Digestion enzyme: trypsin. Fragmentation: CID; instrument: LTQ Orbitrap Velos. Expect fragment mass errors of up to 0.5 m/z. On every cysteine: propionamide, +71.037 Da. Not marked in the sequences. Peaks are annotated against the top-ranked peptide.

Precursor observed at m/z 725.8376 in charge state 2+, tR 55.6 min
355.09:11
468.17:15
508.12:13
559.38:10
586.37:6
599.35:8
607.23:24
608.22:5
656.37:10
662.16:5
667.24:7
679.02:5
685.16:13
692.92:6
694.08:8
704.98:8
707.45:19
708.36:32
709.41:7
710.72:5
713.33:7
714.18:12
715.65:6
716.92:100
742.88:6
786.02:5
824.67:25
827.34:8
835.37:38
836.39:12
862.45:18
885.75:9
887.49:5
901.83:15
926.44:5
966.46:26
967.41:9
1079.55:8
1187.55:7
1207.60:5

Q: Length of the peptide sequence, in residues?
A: It has 12 residues.

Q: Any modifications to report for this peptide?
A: Yes: oxidation on M9.

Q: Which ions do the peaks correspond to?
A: prec-H2O^2 (716.92), y7 (835.37), y8 (966.46), y5 (607.23), b4-NH3 (468.17), y4 (508.12), y7+i (836.39), b6-NH3 (714.18), b3-NH3 (355.09), y8+i (967.41), b5-NH3 (599.35), b7-NH3 (827.34), y9 (1079.55), b6-H2O (713.33), b10-H2O (1187.55), y5+i (608.22), b8-NH3 (926.44), y10 (1207.60)

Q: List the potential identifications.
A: QDQLMDIVM(ox)DAR
Reliability: 99%

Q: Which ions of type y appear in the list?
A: y4, y5, y7, y8, y9 and y10.